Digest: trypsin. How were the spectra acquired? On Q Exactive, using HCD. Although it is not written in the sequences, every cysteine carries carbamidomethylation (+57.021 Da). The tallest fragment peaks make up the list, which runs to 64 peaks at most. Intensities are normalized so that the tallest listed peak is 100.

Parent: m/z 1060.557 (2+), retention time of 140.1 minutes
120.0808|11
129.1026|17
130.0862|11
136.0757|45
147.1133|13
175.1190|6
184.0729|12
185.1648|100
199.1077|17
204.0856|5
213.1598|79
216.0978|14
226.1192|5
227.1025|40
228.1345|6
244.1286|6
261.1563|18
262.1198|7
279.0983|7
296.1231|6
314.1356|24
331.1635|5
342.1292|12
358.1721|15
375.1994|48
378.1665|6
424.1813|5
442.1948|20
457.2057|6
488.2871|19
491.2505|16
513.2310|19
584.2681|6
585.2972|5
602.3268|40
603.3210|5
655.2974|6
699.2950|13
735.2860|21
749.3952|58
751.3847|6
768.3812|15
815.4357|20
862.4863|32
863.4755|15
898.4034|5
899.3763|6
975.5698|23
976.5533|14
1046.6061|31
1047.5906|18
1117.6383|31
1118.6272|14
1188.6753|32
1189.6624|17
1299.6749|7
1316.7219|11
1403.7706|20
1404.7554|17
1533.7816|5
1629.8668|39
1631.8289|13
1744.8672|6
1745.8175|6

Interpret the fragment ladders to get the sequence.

The precursor has m/z 1060.557 and charge 2+, which gives a neutral mass of 2119.099 Da.

y series, C-terminal residue first, counted from water plus a proton (19.018):
y1 147.1133: +128.0955 = K
y2 261.1563: +114.0430 = N
y3 375.1994: +114.0431 = N
y4 488.2871: +113.0877 = L/I
y5 602.3268: +114.0397 = N
y6 749.3952: +147.0684 = F
y7 862.4863: +113.0911 = L/I
y8 975.5698: +113.0835 = L/I
y9 1046.6061: +71.0363 = A
y10 1117.6383: +71.0322 = A
y11 1188.6753: +71.0370 = A
y12 1316.7219: +128.0466 = Q
y13 1403.7706: +87.0487 = S
y15 1629.8668: +226.0962 = a gap (could be E + P, in either order)
How far from the last y ion to MH+? 490.24 = residues left unassigned

Here is the b series, read from the N-terminus and starting from a proton (1.007):
b2 213.1598: +212.1525 = a gap (could be L/I + V, in either order)
b4 491.2505: +278.0907 = a gap (could be D + Y, or F + M, or M + M(+15.99), in either order)

Result: <gap 212.1525><gap 278.0907><gap 226.0962>SQAAALLFNLNNK, incomplete where a mass is shown. I and L are not distinguished.

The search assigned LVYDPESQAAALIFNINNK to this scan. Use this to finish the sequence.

212.1525 Da is LV, whose residues add up to 212.152.
278.0907 Da is YD, whose residues add up to 278.090.
226.0962 Da is PE, whose residues add up to 226.095.
Its calculated mass is 2119.095 Da, and the precursor gives 2119.099.

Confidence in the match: 99%
Peak annotations:
* 147.11 = y1
* 261.16 = y2
* 375.20 = y3
* 488.29 = y4
* 602.33 = y5
* 749.40 = y6
* 862.49 = y7
* 975.57 = y8
* 1046.61 = y9
* 1117.64 = y10
* 1188.68 = y11
* 1316.72 = y12
* 1403.77 = y13
* 1629.87 = y15
* 815.44 = y15²⁺
* 213.16 = b2
* 491.25 = b4
* 129.10 = y1-H2O
* 130.09 = y1-NH3
* 244.13 = y2-NH3
* 358.17 = y3-NH3
* 585.30 = y5-NH3
* 185.16 = a2
* 199.11 = PE-CO internal
* 216.10 = SQ internal
* 227.10 = PE internal
* 228.13 = NI internal
* 262.12 = FN internal
* 279.10 = YD internal
* 296.12 = PES-H2O internal
* 314.14 = PES internal
* 342.13 = DPE internal
* 378.17 = VYD internal
* 442.19 = PESQ internal
* 513.23 = PESQA internal
* 584.27 = PESQAA internal
* 120.08 = Imm-F
* 136.08 = Imm-Y